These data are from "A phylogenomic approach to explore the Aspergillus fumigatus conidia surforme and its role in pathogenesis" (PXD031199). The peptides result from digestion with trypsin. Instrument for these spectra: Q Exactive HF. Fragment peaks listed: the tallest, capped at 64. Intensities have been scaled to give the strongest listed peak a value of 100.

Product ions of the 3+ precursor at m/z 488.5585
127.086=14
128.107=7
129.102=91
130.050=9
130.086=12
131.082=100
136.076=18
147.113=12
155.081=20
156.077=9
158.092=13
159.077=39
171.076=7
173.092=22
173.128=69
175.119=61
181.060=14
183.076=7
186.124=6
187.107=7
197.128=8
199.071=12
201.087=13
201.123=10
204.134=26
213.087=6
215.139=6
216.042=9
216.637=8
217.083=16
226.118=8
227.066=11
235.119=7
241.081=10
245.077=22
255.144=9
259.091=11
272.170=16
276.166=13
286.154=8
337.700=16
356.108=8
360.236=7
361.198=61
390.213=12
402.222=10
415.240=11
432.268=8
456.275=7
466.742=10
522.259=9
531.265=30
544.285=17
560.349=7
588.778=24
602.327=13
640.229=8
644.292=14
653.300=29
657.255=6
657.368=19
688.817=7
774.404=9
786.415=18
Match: SAEDEEELERTR (confidence 99%)
Mods: none
Calculated monoisotopic mass: 1462.6536 Da
Error: +0.1 ppm
Explained intensity: 50%
Cleavages seen: 10 of 11
Precursor neutral mass: 1462.654 Da
Fragment assignments: 131.08 a2+, 158.09 y1-NH3+, 159.08 b2+, 173.09 internal AE-CO, 175.12 y1+, 183.08 internal AE-H2O, 201.09 internal AE, 216.64 y3++, 217.08 internal ED-CO, 227.07 internal ED-H2O, 241.08 internal EE-H2O, 245.08 internal ED, 259.09 internal EE, 276.17 y2+, 337.70 y5++, 402.22 y6++, 415.24 y3-NH3+, 432.27 y3+, 466.74 y7++, 522.26 y8-H2O++, 531.27 y8++, 544.29 y4-NH3+, 588.78 y9++, 644.29 y10-H2O++, 653.30 y10++, 657.37 y5-NH3+, 688.82 y11++, 786.42 y6-NH3+